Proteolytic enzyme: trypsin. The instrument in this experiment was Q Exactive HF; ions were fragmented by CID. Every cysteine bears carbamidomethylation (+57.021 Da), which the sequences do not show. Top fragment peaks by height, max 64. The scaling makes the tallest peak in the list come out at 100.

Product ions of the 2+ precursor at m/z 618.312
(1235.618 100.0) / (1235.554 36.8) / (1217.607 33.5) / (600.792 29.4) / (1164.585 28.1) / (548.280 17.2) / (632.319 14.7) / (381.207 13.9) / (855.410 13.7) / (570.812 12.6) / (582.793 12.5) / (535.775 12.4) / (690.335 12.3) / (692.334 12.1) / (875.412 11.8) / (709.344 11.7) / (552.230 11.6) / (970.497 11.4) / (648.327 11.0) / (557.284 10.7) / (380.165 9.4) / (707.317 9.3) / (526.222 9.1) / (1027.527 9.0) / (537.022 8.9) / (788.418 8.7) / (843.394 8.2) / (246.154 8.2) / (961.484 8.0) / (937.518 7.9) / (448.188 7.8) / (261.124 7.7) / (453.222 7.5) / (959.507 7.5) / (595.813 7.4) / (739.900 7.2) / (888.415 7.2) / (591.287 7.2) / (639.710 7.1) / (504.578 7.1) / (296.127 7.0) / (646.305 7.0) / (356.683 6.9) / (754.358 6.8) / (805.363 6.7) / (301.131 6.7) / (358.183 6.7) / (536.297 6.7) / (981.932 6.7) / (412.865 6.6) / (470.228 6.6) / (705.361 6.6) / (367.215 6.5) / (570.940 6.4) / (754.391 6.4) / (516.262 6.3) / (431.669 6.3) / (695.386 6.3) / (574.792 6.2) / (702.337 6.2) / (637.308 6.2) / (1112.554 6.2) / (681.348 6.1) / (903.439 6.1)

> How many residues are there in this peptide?
Number of residues: 12.

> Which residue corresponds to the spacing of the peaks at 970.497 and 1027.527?
A difference of 57.030 is observed; it matches glycine (G), residue mass 57.021.

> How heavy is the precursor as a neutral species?
Computed: 1234.609 Da. Method: (m/z − 1.00728) × 2.

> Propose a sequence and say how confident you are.
AHGNLGSAFFSK 99%

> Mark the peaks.
380.17: b4
381.21: y3
582.79: y11++
637.31: b7
690.34: b8-H2O
855.41: b9
970.50: y9
1027.53: y10
1164.59: y11
1235.62: parent

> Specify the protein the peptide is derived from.
Tetratricopeptide repeat protein 28 (Ttc28, Q80XJ3), residues 270 to 281.